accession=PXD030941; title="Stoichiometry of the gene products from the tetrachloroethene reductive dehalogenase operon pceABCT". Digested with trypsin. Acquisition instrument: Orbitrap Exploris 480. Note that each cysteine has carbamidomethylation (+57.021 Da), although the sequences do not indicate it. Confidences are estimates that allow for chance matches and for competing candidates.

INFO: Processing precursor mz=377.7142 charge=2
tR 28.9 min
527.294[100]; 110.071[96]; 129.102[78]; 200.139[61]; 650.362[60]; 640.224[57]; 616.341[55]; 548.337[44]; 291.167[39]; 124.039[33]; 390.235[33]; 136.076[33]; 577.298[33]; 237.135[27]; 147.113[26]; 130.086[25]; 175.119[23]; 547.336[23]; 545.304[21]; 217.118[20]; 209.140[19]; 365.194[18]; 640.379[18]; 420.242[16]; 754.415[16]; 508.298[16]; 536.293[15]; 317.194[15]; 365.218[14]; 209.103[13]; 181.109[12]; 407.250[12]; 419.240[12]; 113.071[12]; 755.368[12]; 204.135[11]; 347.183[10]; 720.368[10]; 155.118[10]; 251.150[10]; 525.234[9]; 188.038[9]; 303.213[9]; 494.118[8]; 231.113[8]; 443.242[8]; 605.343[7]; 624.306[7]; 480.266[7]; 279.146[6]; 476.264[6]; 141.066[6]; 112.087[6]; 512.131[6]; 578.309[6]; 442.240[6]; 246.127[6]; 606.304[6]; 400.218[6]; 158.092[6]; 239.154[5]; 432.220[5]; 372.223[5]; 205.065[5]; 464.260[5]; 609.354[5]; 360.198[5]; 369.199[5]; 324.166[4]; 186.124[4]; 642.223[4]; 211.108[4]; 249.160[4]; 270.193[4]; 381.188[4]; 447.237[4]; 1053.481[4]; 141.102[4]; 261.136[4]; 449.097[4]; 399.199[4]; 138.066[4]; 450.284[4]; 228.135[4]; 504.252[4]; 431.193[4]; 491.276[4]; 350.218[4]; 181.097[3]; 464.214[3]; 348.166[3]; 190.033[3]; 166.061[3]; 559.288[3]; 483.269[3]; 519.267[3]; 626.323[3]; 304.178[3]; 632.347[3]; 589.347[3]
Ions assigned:
147.113 → y1 +K
204.135 → y2 +G
291.167 → y3 +S
390.235 → y4 +V
527.294 → y5 +H
640.379 → y6 +L
228.135 → b2 +NL
365.194 → b3 +H
464.260 → b4 +V
129.102 → y1-H2O
130.086 → y1-NH3
186.124 → y2-H2O
372.223 → y4-H2O
211.108 → b2-NH3
347.183 → b3-H2O
348.166 → b3-NH3
447.237 → b4-NH3
200.139 → a2
369.199 → p-NH3(2+)
324.166 → int HVS
350.218 → int LHV
381.188 → int HVSG
110.071 → H immonium
Candidate: NLHVSGK
Posterior probability: 99%
Observed mass: 753.414 Da